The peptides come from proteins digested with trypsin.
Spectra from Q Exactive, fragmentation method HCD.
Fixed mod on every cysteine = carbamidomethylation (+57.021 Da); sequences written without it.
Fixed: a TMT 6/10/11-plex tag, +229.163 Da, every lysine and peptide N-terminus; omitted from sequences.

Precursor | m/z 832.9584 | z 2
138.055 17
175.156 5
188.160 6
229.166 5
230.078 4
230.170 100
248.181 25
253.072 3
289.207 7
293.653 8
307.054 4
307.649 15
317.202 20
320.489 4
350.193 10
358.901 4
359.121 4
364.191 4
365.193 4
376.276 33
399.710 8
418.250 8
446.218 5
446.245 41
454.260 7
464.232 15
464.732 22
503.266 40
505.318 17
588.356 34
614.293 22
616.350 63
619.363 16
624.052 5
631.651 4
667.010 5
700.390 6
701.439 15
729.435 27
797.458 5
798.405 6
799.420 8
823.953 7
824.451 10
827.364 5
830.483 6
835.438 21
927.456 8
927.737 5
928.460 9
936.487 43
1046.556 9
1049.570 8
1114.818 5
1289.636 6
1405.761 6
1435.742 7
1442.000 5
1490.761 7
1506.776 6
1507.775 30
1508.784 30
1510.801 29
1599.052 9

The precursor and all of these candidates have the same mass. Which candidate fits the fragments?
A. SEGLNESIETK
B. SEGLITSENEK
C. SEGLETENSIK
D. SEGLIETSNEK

It's B: SEGLITSENEK. The matched b and y ions number 7 for A, 14 for B, 7 for C and 12 for D.

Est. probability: 0.99
Fragment ions: cleaved tag 230.170, a1 289.207, b1 317.202, y1 376.276, a2 418.250, b2 446.245, b3 503.266, y2 505.318, a4 588.356, b4 616.350, y3 619.363, a5 701.439, b5 729.435, parent-H2O²⁺ 823.953, parent-NH3²⁺ 824.451, b6 830.483, y5 835.438, y6 936.487, b8 1046.556, y7 1049.570, b10 1289.636